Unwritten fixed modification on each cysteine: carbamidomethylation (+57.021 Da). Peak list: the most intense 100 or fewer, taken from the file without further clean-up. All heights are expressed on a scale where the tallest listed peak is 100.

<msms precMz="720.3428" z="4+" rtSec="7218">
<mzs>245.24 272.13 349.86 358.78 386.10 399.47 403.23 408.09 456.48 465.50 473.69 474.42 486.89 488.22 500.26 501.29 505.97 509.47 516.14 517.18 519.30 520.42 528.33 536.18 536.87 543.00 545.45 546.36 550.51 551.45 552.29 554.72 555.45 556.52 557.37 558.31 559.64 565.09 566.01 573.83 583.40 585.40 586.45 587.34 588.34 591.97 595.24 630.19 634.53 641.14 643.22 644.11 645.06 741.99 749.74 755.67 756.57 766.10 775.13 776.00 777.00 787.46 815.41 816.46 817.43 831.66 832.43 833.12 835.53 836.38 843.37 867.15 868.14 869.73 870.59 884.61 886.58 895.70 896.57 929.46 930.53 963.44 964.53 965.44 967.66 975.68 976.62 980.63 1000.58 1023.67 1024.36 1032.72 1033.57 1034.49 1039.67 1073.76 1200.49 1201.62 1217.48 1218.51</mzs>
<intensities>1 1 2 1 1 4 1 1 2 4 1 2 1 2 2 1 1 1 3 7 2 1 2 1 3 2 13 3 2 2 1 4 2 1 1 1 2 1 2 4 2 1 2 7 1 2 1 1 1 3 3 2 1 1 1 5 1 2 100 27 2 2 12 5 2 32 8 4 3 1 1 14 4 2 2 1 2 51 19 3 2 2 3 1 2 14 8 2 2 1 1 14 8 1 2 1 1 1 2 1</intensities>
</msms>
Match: DRPFVTVNCGAIPENLMESEMFGHK (0.99)
Formula: C124H192N34O39S3
Precursor error: +6.0 ppm
Backbone bonds with an ion: 9 of 24
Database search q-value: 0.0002
Order taken from the database: D1-F4, V5-V7, P13-M17, S19-K25
Identified fragments:
y7: 835.53
y8: 964.53
y13^2: 775.13
y14^2: 831.66
y15^2: 867.15
y16^2: 895.70
y17^2: 975.68
y18^2: 1032.72
b4: 516.14
b7: 815.41
b8: 929.46
b9^2: 545.45
b10^2: 573.83
b11: 1217.48
a5: 587.34
b7 M+1: 816.46
y7 M+1: 836.38
y8 M+1: 965.44
b11 M+1: 1218.51

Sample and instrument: Sample conditions: organism: Bdellovibrio bacteriovorus; material: cells; extract: sucrose gradient top fraction (soluble cytosolic proteins); method: LTQ Orbitrap Velos, CID, 120 min stepped gradient. enzyme=trypsin. Fragment ions were generated by CID. Fragment tolerance: 0.5 m/z.